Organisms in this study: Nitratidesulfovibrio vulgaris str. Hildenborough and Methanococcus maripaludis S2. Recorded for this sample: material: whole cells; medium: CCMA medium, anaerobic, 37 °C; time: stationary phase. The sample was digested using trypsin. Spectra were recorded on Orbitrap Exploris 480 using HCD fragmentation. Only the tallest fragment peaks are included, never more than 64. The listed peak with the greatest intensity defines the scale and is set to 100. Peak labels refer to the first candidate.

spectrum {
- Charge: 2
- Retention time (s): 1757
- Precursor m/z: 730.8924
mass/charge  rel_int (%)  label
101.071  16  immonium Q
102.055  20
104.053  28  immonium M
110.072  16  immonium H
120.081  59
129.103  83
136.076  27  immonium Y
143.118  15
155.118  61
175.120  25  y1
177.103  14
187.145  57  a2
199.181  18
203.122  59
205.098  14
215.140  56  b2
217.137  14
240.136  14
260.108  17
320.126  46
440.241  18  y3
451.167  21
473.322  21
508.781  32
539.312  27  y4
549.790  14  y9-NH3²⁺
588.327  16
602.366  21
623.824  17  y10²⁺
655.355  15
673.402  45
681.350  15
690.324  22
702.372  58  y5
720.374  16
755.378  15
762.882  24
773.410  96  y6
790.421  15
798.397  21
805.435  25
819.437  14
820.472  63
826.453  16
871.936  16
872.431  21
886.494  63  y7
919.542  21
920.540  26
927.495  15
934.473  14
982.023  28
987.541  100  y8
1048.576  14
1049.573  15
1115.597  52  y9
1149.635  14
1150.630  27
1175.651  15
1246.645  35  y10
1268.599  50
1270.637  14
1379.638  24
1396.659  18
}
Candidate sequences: {"TLMQTLAYVQHR": "99%"}
Molecular formula: C64H105N19O18S
Precursor mass error: +6.6 ppm
Explained intensity: 37%
Bonds covered: 9 of 11
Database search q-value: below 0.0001
Protein match: Octaprenyl-diphosphate synthase (ispB, Q726C0)
Protein positions: 308-319
Taxon: Nitratidesulfovibrio vulgaris
Likely co-fragmented peptide: ILKEQGEGALTEVFAEGIRK, 3+, precursor 730.08. Ions: y4 473.322, y5 602.366, y6 673.402, y7 820.472, y8 919.542, y10 1149.635